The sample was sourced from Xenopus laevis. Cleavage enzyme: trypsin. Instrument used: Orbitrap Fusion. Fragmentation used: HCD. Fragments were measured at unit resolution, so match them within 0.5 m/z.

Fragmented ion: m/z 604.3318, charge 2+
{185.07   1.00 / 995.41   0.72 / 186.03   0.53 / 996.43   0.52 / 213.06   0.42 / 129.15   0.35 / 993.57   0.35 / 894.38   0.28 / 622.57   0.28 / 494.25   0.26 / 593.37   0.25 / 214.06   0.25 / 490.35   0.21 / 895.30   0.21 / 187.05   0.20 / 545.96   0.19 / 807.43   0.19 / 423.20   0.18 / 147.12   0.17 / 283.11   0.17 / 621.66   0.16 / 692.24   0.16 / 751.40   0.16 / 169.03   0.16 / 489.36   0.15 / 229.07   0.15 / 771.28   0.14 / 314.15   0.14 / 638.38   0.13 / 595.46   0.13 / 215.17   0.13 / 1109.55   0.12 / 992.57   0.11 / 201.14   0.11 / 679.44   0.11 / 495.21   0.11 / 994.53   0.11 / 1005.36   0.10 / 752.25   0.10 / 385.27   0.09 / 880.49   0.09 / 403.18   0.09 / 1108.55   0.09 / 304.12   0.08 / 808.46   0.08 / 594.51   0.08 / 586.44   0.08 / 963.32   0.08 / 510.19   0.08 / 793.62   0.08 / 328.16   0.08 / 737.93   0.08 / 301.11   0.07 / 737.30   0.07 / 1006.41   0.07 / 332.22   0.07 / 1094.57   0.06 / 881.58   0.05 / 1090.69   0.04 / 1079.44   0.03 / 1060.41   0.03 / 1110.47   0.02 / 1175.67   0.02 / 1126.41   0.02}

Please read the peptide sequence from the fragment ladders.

For precursor m/z 604.3318 and charge 2+: neutral mass 1206.649 Da.

Reading from the C-terminal end, the y series starts at water plus a proton (19.018):
y1 147.12: +128.10 = K/Q
y3 423.20: +276.08 = a gap that may be E + F, or E + M(+15.99), or L/I + Y (this step gives no order)
y4 494.25: +71.05 = A
y5 593.37: +99.12 = V
y6 692.24: +98.87 = V
y7 807.43: +115.19 = D
y8 894.38: +86.95 = S
y9 995.41: +101.03 = T
y10 1108.55: +113.14 = L/I
Step from the last y ion to MH+: 99.11 = V

For the b series, read from the N-terminus and start from a proton (1.007):
b2 213.06: +212.05 = a gap that may be D + P, or L/I + V (this step gives no order)
b3 314.15: +101.09 = T

Putting the steps together: VLTSDVVA<276.08>(K/Q). This is not a full sequence. L stands for leucine or isoleucine, which have the same mass.

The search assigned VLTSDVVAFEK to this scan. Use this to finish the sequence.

276.08 Da is FE, whose residues add up to 276.111.
Peptide mass: 1206.650 Da (calculated).

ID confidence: 0.99
Peak annotations: y1-H2O (129.15); y1 (147.12); a2 (185.07); b2 (213.06); b3 (314.15); y3 (423.20); y4 (494.25); y4 isotope (495.21); y5 (593.37); y5 isotope (594.51); prec-H2O 2+ (595.46); y6 (692.24); y7 (807.43); y7 isotope (808.46); y8 (894.38); y8 isotope (895.30); y9 (995.41); y9 isotope (996.43); y10-H2O (1090.69); y10 (1108.55)